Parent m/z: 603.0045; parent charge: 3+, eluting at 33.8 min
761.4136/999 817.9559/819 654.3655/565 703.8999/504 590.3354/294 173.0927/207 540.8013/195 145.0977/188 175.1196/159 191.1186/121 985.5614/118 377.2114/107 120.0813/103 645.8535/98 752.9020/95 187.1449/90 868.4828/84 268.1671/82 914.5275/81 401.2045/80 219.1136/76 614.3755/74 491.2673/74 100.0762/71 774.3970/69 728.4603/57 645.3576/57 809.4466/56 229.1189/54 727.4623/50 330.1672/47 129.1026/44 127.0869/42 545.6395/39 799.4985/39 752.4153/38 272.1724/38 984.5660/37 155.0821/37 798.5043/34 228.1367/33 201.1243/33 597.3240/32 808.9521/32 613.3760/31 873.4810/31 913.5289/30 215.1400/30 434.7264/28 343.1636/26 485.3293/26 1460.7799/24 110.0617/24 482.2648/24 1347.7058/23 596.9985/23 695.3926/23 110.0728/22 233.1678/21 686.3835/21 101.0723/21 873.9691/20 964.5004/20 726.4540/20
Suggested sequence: ATLDVQVVLDRLHGDR - very strong
Modifications: none
Monoisotopic mass: 1805.9748 Da
Error: +9.3 ppm
Intensity explained: 80%
Protein: Hpt domain protein (DVU_1420, Q72C64)
Order not fixed by the main ion series: R11-D15
Peak identities: 761.4136 -> y13(2+), 817.9559 -> y14(2+), 654.3655 -> y11(2+), 703.8999 -> y12(2+), 590.3354 -> y10(2+), 173.0927 -> b2, 540.8013 -> y9(2+), 145.0977 -> a2, 175.1196 -> y1, 377.2114 -> y6(2+), 645.8535 -> y11-NH3(2+), 752.9020 -> y13-NH3(2+), 187.1449 -> int(TL-CO), 868.4828 -> y15(2+), 268.1671 -> b3-H2O, 401.2045 -> b4, 491.2673 -> y8(2+), 645.3576 -> y11-H2O(2+), 809.4466 -> b8-NH3, 229.1189 -> int(LD), 330.1672 -> int(TLD), 545.6395 -> y14(3+), 752.4153 -> y13-H2O(2+), 155.0821 -> b2-H2O, 228.1367 -> int(VQ), 201.1243 -> int(LD-CO), 597.3240 -> p-NH3(3+), 808.9521 -> y14-H2O(2+), 215.1400 -> int(TL), 434.7264 -> y7(2+), 343.1636 -> int(DVQ), 482.2648 -> b5-H2O, 596.9985 -> p-H2O(3+), 695.3926 -> y12-NH3(2+), 110.0728 -> H immonium, 101.0723 -> Q immonium, 964.5004 -> y8-NH3

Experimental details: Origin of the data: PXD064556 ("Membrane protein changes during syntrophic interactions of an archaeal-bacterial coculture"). The study's record names Nitratidesulfovibrio vulgaris str. Hildenborough and Methanococcus maripaludis S2. Experimental condition: material: whole cells; medium: CCMA medium, anaerobic, 37 °C; time: stationary phase. The sample was digested using trypsin. These are HCD spectra acquired on Orbitrap Exploris 480.